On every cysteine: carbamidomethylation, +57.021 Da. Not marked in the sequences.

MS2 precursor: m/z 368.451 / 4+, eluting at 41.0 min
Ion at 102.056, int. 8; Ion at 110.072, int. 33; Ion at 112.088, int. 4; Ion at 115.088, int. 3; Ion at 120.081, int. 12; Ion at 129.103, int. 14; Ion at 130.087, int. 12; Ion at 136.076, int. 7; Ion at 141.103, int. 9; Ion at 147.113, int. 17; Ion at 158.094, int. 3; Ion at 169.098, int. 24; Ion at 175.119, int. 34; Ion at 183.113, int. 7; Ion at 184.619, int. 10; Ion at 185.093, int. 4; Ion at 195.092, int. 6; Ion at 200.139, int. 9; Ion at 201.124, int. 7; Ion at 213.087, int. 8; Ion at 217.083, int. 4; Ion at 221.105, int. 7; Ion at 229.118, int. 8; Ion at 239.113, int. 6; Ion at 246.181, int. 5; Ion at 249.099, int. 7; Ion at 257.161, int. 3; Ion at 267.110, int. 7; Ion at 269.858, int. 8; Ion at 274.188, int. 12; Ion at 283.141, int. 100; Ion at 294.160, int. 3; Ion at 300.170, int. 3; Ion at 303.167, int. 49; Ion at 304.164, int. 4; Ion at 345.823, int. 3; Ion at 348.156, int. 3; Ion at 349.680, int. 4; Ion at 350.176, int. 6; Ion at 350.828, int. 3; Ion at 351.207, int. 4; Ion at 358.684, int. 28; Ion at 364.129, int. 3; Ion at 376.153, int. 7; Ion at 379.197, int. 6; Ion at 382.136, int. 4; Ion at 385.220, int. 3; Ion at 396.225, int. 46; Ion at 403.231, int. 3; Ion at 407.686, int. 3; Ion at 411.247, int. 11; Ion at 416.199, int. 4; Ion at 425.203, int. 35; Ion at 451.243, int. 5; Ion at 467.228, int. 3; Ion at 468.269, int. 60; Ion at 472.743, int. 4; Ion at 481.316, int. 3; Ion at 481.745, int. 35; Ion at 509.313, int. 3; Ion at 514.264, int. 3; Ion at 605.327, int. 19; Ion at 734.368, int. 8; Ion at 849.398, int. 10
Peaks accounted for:
  175.12 y1 +R
  274.19 y2 +V
  411.25 y3 +H
  468.27 y4 +G
  605.33 y5 +H
  303.17 y5(2+)
  734.37 y6 +E
  849.40 y7 +D
  425.20 y7(2+)
  481.75 y8(2+) +L
  169.10 b2 +PA
  283.14 b3 +N
  396.23 b4 +I
  509.31 b5 +L
  158.09 y1-NH3
  257.16 y2-NH3
  451.24 y4-NH3
  358.68 y6-H2O(2+)
  416.20 y7-H2O(2+)
  472.74 y8-H2O(2+)
  379.20 b4-NH3
  141.10 a2
  481.32 a5
  201.12 internal-LD-CO
  229.12 internal-LD
  239.11 internal-EH-CO
  249.10 internal-EH-H2O
  267.11 internal-EH
  364.13 internal-DEH-H2O
  382.14 internal-DEH
  102.06 imm. E
  110.07 imm. H
  112.09 imm. R-NH3
Top hit: PANILLDEHGHVR (near certain, 99%)
PTMs: none | Chemical formula: C64H103N21O19 | Calculated monoisotopic mass: 1469.7739 Da | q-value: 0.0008 | From protein: Beta-adrenergic receptor kinase 1 (GRK2, P25098) | Protein positions: 320-332 | Measured neutral mass: 1469.775 Da | Residues the ladder does not order: P1-A2

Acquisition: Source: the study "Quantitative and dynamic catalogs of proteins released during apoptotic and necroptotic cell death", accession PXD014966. Biological source: Homo sapiens. Recorded for this sample: time: 3 h; method: label-free. Cleaved with trypsin. MS/MS fragmentation: HCD.